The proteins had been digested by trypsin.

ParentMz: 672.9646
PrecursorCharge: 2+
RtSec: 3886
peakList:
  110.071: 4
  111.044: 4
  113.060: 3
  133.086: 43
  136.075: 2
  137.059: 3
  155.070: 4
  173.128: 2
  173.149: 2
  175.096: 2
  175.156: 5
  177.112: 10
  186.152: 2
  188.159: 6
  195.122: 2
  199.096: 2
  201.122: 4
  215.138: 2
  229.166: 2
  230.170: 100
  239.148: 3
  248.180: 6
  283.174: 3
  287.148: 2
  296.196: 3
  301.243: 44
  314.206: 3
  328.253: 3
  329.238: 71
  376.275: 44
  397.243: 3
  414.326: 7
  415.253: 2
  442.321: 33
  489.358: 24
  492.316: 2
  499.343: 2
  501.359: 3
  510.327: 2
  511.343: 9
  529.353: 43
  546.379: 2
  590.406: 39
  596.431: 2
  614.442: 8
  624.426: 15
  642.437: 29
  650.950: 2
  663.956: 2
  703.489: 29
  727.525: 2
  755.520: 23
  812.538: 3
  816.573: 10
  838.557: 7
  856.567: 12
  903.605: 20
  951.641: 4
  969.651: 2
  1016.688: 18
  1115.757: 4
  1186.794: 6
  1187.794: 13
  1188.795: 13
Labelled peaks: {"173.128": "int(IS-CO)", "201.122": "int(IS)", "215.138": "int(IT)", "230.170": "tag ion", "296.196": "int(ISI-H2O)", "301.243": "a1", "314.206": "int(ISI)", "329.238": "b1", "376.275": "y1", "414.326": "a2", "415.253": "int(SIIT)", "442.321": "b2", "489.358": "y2", "501.359": "a3", "511.343": "b3-H2O", "529.353": "b3", "590.406": "y3", "614.442": "a4", "624.426": "b4-H2O", "642.437": "b4", "663.956": "parent-H2O(2+)", "703.489": "y4", "727.525": "a5", "755.520": "b5", "816.573": "y5", "838.557": "b6-H2O", "856.567": "b6", "903.605": "y6", "951.641": "b7-H2O", "969.651": "b7", "1016.688": "y7"}
Peptide candidates:
* (tmt)-VISIITLK(tmt), secure
Mods: a TMT 6/10/11-plex tag on the N-terminus and a TMT 6/10/11-plex tag on K8; Molecular formula: C58[13C]8H119N11[15N]2O15; Intensity explained: 79%; Neutral mass: 1343.915 Da; Residues the ladder does not order: none